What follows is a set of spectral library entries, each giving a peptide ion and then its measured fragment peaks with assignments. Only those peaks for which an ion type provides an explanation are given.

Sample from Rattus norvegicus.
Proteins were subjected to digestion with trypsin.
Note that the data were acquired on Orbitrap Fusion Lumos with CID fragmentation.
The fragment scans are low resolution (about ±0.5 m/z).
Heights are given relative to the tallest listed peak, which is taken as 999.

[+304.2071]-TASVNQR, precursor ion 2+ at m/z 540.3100
175.18 152 y1
286.13 103 y2-NH3
303.20 76 y2
400.24 177 y3-NH3
406.24 331 b1
417.19 67 y3
477.27 203 b2
516.25 103 y4
531.49 999 prec-H2O 2+
546.28 96 b3-H2O
564.38 348 b3
603.29 140 y5
635.38 98 a4
645.37 245 b4-H2O
663.40 574 b4
674.37 426 y6
675.35 65 y6 isotope
777.43 510 b5
778.39 79 b5 isotope
905.49 359 b6
906.43 132 b6 isotope
How sure: 99%

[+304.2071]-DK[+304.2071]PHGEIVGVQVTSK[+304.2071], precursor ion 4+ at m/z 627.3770
451.34 185 y1
452.33 27 y1 isotope
538.32 264 y2
539.31 50 y2 isotope
547.79 163 b10 3+
590.48 999 b11 3+
621.41 21 y3-H2O
639.36 269 y3
640.35 55 y3 isotope
657.24 421 b13 3+
686.24 151 b14 3+
693.50 26 b7 2+
720.45 21 y4-H2O
738.46 70 y4
739.47 20 y4 isotope
743.02 53 b8 2+
771.53 23 b9 2+
821.11 128 b10 2+
885.14 137 b11 2+
934.75 67 b12 2+
How sure: 99%